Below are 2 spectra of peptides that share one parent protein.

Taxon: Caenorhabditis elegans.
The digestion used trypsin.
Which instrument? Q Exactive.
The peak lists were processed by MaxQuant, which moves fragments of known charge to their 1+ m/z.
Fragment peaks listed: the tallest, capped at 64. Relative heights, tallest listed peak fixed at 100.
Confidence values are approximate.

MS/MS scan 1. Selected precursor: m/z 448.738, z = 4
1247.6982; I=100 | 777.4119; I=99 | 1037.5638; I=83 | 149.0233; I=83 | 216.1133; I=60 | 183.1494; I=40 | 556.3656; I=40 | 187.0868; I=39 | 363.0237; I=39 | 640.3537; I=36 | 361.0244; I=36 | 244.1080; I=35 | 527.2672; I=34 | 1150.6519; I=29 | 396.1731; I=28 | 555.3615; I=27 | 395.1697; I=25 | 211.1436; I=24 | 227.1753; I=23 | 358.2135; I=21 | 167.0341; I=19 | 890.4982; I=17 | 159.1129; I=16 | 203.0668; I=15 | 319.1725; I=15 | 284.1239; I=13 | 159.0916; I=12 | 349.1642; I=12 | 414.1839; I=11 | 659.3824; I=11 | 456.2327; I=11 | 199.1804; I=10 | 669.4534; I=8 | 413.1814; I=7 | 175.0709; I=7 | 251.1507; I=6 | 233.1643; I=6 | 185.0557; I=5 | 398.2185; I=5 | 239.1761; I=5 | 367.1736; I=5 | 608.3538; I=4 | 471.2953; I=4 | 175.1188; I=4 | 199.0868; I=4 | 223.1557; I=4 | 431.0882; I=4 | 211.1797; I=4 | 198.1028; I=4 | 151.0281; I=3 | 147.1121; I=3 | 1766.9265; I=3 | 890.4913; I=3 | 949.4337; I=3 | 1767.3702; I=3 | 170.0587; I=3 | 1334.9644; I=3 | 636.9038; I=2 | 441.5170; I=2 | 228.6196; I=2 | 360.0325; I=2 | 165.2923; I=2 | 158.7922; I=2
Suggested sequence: GWDSVPIFIHLAHGSR, 0.99
Peak assignments:
  1247.6982 y11
  777.4119 y7
  1037.5638 y9
  216.1133 a2
  183.1494 internal PI-CO
  640.3537 y6
  244.1080 b2
  527.2672 y5
  1150.6519 y10
  211.1436 internal PI
  358.2135 internal PIF
  890.4982 y8
  203.0668 internal DS
  319.1725 y3
  159.0916 Imm-W
  456.2327 y4
  175.0709 internal DS-CO
  251.1507 internal IH
  185.0557 internal DS-H2O
  398.2185 internal FIH
  608.3538 internal PIFIH
  471.2953 internal PIFI
  175.1188 y1
  223.1557 internal IH-CO
  228.6196 y4²⁺

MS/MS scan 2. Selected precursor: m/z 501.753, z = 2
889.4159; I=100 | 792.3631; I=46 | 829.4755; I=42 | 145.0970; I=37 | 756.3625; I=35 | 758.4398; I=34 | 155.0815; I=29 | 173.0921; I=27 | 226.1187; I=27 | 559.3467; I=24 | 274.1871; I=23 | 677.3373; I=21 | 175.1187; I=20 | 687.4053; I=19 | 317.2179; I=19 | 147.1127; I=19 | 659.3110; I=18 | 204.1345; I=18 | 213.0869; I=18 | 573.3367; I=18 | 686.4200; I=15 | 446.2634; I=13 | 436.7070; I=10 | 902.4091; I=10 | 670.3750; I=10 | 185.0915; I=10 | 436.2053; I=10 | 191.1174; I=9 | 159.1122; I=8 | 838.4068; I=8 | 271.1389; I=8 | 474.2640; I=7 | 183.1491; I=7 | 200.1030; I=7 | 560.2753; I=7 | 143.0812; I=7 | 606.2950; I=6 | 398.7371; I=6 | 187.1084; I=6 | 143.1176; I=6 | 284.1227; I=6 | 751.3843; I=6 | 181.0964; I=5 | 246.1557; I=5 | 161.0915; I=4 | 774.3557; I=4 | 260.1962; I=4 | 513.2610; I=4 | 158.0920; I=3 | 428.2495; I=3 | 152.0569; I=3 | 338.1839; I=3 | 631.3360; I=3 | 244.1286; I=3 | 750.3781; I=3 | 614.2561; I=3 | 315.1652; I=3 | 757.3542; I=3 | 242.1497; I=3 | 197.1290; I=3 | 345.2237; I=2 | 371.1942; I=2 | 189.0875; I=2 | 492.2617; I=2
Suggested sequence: IPDANW[Dioxidation]VR, 0.90
Peak assignments:
  889.4159 y7
  792.3631 y6
  274.1871 y2
  677.3373 y5
  175.1187 y1
  436.7070 y7-H2O²⁺+i
  436.2053 y7-H2O²⁺
  183.1491 a2
  606.2950 y4
  284.1227 internal PDA
  774.3557 y6-H2O
  158.0920 y1-NH3
  492.2617 y3

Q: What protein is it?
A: AMPK1_CBM domain-containing protein (CELE_F46H5.7, H2L049).

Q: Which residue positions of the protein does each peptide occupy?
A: IPDANWVR (8-15), GWDSVPIFIHLAHGSR (72-87).

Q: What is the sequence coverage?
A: Of 578 residues, they cover 24 (4%).